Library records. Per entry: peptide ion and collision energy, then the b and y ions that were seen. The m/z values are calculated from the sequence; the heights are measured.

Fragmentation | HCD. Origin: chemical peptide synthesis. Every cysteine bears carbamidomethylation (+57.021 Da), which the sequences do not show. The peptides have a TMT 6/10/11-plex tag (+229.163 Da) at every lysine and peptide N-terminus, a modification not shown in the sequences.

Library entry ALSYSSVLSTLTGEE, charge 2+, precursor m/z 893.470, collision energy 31
148.060 (13) <y1>
277.103 (11) <y2>
301.207 (5) <b1>
334.124 (9) <y3>
414.291 (9) <b2>
435.172 (40) <y4>
501.323 (9) <b3>
548.256 (12) <y5>
649.304 (4) <y6>
664.387 (14) <b4>
736.336 (4) <y7>
751.419 (16) <b5>
838.451 (49) <b6>
849.420 (2) <y8>
937.519 (100) <b7>
1050.603 (68) <b8>
1137.635 (25) <b9>
1238.683 (9) <b10>
1351.767 (4) <b11>
1452.815 (3) <b12>

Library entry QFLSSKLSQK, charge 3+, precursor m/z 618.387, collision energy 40
120.081 (2) <imm F>
358.229 (29) <b1>
376.276 (21) <y1>
504.334 (8) <y2>
505.297 (16) <b2>
531.358 (3) <y5^2>
574.874 (5) <y6^2>
575.355 (10) <b6^2>
591.366 (19) <y3>
618.381 (100) <b3>
631.897 (3) <b7^2>
674.932 (8) <y8^2>
675.413 (7) <b8^2>
704.450 (14) <y4>
705.413 (8) <b4>
739.443 (4) <b9^2>
748.466 (22) <y9^2>
792.445 (5) <b5>
1148.740 (3) <y6>
1149.703 (2) <b6>
1235.772 (4) <y7>
1262.787 (1) <b7>

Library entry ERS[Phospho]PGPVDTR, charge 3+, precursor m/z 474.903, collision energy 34
175.119 (14) <y1>
258.161 (13) <b2^2>
276.167 (100) <y2>
294.161 (5) <y5^2>
341.660 (30) <b3^2>
359.213 (3) <b1>
371.198 (4) <y7^2>
391.194 (4) <y3>
418.697 (12) <b5^2>
467.223 (2) <b6^2>
516.758 (4) <b7^2>
574.271 (39) <b8^2>
587.315 (10) <y5>
644.336 (5) <y6>
741.389 (30) <y7>

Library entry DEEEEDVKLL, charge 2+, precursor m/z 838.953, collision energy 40
345.197 (45) <b1>
474.240 (36) <b2>
602.444 (23) <y3>
603.282 (30) <b3>
701.512 (30) <y4>
716.864 (14) <b8^2>
732.325 (25) <b4>
773.406 (6) <b9^2>
816.539 (7) <y5>
861.368 (15) <b5>
976.394 (100) <b6>
1075.463 (20) <b7>
1203.667 (5) <y8>

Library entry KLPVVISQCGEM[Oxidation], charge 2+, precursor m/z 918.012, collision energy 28
166.053 (44) <y1>
295.096 (15) <y2>
352.117 (25) <y3>
512.148 (88) <y4>
554.897 (64) <b6^2>
587.428 (47) <b1>
598.413 (26) <b7^2>
640.207 (16) <y5>
662.442 (34) <b8^2>
700.512 (71) <b2>
727.239 (37) <y6>
742.457 (44) <b9^2>
770.968 (26) <b10^2>
797.565 (2) <b3>
835.489 (100) <b11^2>
840.323 (10) <y7>
896.633 (36) <b4>
939.391 (6) <y8>
995.702 (43) <b5>
1108.786 (52) <b6>
1135.512 (8) <y10>
1195.818 (17) <b7>
1248.596 (2) <y11>
1323.876 (17) <b8>
1483.907 (3) <b9>
1540.929 (2) <b10>